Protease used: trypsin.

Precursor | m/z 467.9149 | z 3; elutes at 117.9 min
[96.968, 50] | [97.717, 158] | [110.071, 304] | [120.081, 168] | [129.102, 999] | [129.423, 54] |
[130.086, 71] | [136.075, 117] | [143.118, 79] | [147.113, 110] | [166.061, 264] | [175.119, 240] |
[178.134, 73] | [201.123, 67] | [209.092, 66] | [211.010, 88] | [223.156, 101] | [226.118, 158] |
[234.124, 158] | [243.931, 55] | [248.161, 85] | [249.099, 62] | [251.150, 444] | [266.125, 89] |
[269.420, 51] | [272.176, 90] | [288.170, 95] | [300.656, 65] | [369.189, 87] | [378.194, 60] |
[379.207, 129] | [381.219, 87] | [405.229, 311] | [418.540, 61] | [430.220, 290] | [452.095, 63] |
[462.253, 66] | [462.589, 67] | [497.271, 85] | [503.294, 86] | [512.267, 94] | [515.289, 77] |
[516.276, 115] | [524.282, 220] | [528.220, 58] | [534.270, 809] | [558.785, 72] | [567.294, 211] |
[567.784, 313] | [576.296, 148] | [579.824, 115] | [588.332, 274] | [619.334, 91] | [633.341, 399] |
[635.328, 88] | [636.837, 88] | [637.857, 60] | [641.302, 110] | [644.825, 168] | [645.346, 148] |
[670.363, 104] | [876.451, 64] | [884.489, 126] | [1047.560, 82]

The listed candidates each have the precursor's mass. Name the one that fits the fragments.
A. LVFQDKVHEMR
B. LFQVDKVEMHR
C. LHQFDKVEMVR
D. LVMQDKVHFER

C
Matched b and y ion counts: 2 for A, 2 for B, 12 for C and 3 for D.

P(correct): 99%
Marked peaks: imm. H = 110.07; imm. F = 120.08; y1 = 175.12; a2 = 223.16; b2 = 251.15; internal HQ = 266.13; b3 = 379.21; y6^2 = 381.22; y3 = 405.23; y7-17^2 = 430.22; y8^2 = 512.27; internal HQFD = 528.22; y4 = 534.27; y9-18^2 = 567.29; y9-17^2 = 567.78; y9^2 = 576.30; y5 = 633.34; b5 = 641.30; y10^2 = 644.83; y7 = 876.45